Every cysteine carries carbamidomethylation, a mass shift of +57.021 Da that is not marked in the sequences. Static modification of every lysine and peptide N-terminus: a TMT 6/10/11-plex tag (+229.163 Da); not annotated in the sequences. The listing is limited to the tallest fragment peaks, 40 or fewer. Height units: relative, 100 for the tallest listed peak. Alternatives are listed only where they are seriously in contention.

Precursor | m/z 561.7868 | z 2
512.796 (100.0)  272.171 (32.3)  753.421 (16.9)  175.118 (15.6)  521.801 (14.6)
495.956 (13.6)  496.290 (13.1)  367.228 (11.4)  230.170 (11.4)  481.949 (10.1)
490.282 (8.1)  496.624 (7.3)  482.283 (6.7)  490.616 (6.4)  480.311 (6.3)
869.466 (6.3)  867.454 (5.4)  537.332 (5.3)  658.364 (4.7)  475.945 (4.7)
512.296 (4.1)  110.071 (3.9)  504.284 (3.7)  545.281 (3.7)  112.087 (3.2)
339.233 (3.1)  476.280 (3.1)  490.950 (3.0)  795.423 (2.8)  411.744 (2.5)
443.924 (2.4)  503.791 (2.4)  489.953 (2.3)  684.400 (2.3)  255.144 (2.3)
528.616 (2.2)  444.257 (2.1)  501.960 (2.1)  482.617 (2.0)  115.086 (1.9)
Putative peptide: HIGFS(ph)PR (99%)
Calculated mass: 1121.5586 Da; Mass error: +0.4 ppm; Explained intensity: 63%; Bonds covered: 6 of 6; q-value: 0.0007; From protein: DDB1- and CUL4-associated factor 5 (dcaf5, Q08BZ1); Residues: 594-600; Taxon: Danio rerio; Measured neutral mass: 1121.559 Da; Residues whose order the peaks leave open: none
Labelled peaks:
- prec-H3PO4^2, 512.796
- y2, 272.171
- b5-H3PO4, 753.421
- y1, 175.118
- b1, 367.228
- cleaved tag, 230.170
- b2, 480.311
- b3, 537.332
- y6-H3PO4, 658.364
- imm. H, 110.071
- y5-H3PO4, 545.281
- imm. R-NH3, 112.087
- a1, 339.233
- b4, 684.400
- y2-NH3, 255.144

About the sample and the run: Biological source: Danio rerio. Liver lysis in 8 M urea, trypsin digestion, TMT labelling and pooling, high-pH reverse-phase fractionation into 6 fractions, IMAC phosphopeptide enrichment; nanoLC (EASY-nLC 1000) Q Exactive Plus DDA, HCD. The sample: material: liver; extract: IMAC phosphopeptide enrichment; tmt mix: wild type and elovl6 knockout livers. Peptides were generated by digestion with trypsin. Fragment spectra were generated by HCD and measured on Q Exactive Plus.